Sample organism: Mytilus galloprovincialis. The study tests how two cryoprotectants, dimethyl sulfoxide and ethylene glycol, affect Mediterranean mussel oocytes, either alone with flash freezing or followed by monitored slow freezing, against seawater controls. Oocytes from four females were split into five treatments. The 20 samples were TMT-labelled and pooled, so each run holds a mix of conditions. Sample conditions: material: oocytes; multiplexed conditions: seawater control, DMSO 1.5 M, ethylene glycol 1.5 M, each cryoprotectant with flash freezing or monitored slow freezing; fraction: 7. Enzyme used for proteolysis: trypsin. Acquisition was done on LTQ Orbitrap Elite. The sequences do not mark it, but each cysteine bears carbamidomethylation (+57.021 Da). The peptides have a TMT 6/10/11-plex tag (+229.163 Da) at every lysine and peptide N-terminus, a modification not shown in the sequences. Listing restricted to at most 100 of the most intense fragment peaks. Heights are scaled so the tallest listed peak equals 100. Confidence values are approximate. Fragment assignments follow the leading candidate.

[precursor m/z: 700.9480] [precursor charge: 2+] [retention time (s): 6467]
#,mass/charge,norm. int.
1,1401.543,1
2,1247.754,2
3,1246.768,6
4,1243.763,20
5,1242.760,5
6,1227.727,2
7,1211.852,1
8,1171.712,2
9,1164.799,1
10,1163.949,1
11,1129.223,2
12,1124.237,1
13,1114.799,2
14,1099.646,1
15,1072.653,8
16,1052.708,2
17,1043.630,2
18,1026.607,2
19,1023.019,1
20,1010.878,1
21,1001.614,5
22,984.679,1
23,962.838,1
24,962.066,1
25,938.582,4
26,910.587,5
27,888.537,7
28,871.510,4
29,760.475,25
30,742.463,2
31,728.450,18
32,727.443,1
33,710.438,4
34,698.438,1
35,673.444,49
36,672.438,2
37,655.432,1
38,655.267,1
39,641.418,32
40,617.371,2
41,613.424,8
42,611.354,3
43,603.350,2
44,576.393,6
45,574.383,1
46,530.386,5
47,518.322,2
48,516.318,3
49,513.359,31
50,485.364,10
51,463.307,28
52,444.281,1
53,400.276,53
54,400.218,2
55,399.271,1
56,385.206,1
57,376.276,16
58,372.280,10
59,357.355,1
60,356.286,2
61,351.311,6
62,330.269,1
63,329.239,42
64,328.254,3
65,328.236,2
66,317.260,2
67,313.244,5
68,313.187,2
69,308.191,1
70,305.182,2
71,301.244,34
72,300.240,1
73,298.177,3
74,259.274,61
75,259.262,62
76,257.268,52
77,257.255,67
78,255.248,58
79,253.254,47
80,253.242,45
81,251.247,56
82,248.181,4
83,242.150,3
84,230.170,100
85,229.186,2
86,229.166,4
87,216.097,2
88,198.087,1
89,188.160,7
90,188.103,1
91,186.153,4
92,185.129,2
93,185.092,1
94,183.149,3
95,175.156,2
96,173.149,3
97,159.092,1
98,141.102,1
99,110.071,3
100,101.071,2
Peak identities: 101.071 (imm(Q)); 230.170 (tag ion); 298.177 (int(SPI)); 301.244 (a1); 313.187 (int(ALQ)); 329.239 (b1); 372.280 (a2); 376.276 (y1); 385.206 (int(SPIS)); 400.218 (int(ALQS)); 400.276 (b2); 463.307 (y2); 485.364 (a3); 513.359 (b3); 576.393 (y3); 613.424 (a4); 641.418 (b4); 655.432 (y4-H2O); 673.444 (y4); 710.438 (b5-H2O); 728.450 (b5); 742.463 (y5-H2O); 760.475 (y5); 871.510 (y6-NH3); 888.537 (y6); 910.587 (a7); 938.582 (b7); 1001.614 (y7); 1072.653 (y8)
Candidate sequences:
- VALQSPISK	confident, 99%
Monoisotopic mass: 1399.8804 Da
Precursor mass error: +0.7 ppm
Backbone bonds with an ion: 8 of 8
Termini: one end was not made by the enzyme